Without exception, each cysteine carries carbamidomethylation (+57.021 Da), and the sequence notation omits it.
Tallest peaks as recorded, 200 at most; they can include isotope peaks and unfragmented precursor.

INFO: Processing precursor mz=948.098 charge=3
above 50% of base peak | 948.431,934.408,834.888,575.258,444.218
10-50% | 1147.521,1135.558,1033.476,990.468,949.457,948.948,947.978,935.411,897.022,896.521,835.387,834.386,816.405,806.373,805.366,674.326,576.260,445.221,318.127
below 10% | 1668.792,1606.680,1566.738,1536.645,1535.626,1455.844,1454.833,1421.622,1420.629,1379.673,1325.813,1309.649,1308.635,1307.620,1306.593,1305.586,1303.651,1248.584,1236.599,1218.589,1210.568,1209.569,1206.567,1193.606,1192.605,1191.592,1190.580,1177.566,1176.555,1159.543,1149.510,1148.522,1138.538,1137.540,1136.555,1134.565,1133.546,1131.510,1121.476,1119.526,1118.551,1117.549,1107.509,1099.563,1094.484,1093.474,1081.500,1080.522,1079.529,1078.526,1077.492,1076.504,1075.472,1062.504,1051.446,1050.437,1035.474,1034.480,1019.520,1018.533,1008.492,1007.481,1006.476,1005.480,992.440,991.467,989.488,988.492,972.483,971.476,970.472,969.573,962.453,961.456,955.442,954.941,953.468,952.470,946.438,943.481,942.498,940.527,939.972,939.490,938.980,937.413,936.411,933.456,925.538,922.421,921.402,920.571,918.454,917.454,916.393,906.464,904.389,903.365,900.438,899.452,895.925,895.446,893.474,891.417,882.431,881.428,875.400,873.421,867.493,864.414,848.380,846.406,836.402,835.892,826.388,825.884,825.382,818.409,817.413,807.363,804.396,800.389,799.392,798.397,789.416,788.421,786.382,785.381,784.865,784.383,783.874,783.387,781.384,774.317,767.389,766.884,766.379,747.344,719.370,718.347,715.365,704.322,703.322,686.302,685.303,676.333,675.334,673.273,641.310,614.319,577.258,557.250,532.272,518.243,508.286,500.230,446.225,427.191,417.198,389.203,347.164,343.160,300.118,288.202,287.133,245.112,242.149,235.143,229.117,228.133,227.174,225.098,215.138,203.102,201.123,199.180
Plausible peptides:
1. TTDVTGQITAFTADDGTNVEMVMPGDR	confident
Share of listed intensity explained: 40%; Bonds covered: 19 of 26; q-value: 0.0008; Precursor neutral mass: 2841.272 Da; Residues whose order the peaks leave open: G6-Q7, G16-T17, V22-M23, G25-R27
Fragment annotation: 201.123: internal VT | 203.102: b2+ | 215.138: internal IT | 229.117: internal VE | 242.149: internal QI | 287.133: internal TGQ | 300.118: b3-H2O+ | 318.127: b3+ | 343.160: internal NVE | 347.164: y3+ | 389.203: a4+ | 417.198: b4+ | 427.191: y4-NH3+ | 444.218: y4+ | 445.221: y4+ iso1 | 446.225: y4+ iso2 | 500.230: b5-H2O+ | 518.243: b5+ | 557.250: b6-H2O+ | 674.326: y6+ | 675.334: y6+ iso1 | 676.333: y6+ iso2 | 703.322: b7+ | 704.322: b7+ iso1 | 798.397: b8-H2O+ | 805.366: y7+ | 806.373: y7+ iso1 | 816.405: b8+ | 817.413: b8+ iso1 | 818.409: b8+ iso2 | 899.452: b9-H2O+ | 916.393: y8-H2O+ | 917.454: b9+ | 918.454: b9+ iso1 | 934.408: y8+ | 935.411: y8+ iso1 | 936.411: y8+ iso2 | 937.413: y8+ iso3 | 970.472: b10-H2O+ | 971.476: b10-H2O+ iso1 | 972.483: b10-H2O+ iso2 | 988.492: b10+ | 989.488: b10+ iso1 | 1033.476: y9+ | 1034.480: y9+ iso1 | 1035.474: y9+ iso2 | 1117.549: b11-H2O+ | 1118.551: b11-H2O+ iso1 | 1135.558: b11+ | 1136.555: b11+ iso1 | 1147.521: y10+ | 1148.522: y10+ iso1 | 1218.589: b12-H2O+ | 1236.599: b12+ | 1305.586: y12+ | 1306.593: y12+ iso1 | 1535.626: y14+ | 1606.680: y15+

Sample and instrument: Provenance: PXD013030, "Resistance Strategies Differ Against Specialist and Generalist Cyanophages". Sample conditions: organism: Synechococcus; treatment: cyanophage infection. The peptides come from proteins digested with trypsin. Instrument: Q Exactive, HCD.